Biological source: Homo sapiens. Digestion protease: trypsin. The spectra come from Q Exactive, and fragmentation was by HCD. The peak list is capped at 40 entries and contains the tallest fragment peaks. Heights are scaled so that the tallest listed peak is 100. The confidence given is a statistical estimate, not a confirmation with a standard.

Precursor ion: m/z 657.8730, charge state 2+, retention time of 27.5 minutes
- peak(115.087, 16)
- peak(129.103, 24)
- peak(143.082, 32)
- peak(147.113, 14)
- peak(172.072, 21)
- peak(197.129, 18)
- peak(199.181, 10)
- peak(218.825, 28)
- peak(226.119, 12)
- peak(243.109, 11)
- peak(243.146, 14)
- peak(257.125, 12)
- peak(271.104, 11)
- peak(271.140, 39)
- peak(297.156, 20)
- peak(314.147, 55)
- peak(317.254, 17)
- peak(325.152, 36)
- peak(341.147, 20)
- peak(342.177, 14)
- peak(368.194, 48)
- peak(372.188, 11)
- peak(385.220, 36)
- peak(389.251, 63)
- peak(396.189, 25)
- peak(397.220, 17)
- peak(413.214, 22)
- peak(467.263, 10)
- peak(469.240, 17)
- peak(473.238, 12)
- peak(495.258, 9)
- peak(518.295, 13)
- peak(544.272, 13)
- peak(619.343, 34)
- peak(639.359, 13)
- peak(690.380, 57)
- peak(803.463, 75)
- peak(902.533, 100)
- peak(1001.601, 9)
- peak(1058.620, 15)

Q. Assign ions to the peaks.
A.
902.533: y7
803.463: y6
389.251: y2
690.380: y5
314.147: b4
271.140: internal-NGV
385.220: a5
619.343: y4
143.082: b2
396.189: b5-17
129.103: y1-18
413.214: b5
172.072: internal-NG
115.087: a2
1058.620: y9
147.113: y1
342.177: internal-ANGV
544.272: internal-ATEK[GG]
518.295: y3
257.125: b3
473.238: internal-TEK[GG]
372.188: internal-EK[GG]
243.109: internal-ANG
495.258: b6-17
1001.601: y8

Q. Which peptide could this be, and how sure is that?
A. AANGVVLATEK[GG]K
Estimated probability: 0.99